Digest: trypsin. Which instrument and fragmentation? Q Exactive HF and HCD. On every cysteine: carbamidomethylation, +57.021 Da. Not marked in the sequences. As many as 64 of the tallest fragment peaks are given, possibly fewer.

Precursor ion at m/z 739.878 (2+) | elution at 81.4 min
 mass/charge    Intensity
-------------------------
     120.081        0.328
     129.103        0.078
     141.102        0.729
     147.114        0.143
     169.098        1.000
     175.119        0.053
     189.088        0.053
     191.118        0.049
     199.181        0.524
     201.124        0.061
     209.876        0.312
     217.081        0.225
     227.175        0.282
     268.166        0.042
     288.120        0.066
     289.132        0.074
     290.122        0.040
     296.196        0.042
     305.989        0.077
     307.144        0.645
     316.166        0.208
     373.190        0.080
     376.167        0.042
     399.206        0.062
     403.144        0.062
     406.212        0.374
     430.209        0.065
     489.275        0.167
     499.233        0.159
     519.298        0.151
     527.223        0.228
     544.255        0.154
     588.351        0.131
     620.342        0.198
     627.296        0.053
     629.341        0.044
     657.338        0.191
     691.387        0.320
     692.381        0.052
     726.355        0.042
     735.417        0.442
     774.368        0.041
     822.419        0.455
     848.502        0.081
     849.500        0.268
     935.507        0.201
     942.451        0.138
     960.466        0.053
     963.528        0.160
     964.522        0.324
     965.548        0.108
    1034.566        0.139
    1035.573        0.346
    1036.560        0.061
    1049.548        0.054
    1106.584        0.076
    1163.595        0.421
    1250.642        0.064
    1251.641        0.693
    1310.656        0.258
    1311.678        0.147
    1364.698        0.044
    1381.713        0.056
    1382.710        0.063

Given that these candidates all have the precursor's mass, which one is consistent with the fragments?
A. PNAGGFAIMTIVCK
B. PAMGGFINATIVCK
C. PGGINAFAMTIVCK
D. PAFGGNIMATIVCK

D fits best.

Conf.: secure, 99%
Ions assigned: [(120.081, "imm(F)"), (129.103, "y1-18"), (141.102, "a2"), (147.114, "y1"), (169.098, "b2"), (289.132, "y2-18"), (290.122, "y2-17"), (307.144, "y2"), (316.166, "b3"), (373.190, "b4"), (406.212, "y3"), (430.209, "b5"), (519.298, "y4"), (527.223, "b6-17"), (544.255, "b6"), (620.342, "y5"), (629.341, "a7"), (657.338, "b7"), (691.387, "y6"), (822.419, "y7"), (935.507, "y8"), (942.451, "b10-18"), (960.466, "b10"), (1049.548, "y9"), (1106.584, "y10"), (1163.595, "y11"), (1310.656, "y12"), (1381.713, "y13"), (1382.710, "y13 isotope")]